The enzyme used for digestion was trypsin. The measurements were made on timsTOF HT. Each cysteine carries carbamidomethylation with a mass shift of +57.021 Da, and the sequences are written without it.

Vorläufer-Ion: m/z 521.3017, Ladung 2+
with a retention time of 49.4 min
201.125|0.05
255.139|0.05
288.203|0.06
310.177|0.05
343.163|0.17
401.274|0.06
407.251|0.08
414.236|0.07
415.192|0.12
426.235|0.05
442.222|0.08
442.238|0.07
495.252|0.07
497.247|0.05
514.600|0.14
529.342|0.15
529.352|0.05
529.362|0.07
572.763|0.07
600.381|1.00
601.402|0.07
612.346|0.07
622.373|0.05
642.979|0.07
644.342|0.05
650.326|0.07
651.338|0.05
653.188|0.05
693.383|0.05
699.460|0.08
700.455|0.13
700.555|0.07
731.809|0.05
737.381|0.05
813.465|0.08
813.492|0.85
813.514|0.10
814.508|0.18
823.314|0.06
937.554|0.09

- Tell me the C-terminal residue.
  R, arginine.

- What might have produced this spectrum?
  1) DINVAQLIR	very high, 99%

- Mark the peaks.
  y2 +IR at 288.203; y4 +QL at 529.342; y5 +A at 600.381; y6 +V at 699.460; y7 +N at 813.492; y7++ at 407.251; b3 +DIN at 343.163; b4 +V at 442.222; b5-H2O at 495.252; b7-NH3 at 737.381; a2 at 201.125; a4 at 414.236

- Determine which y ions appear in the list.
  y2, y4, y5, y6 and y7.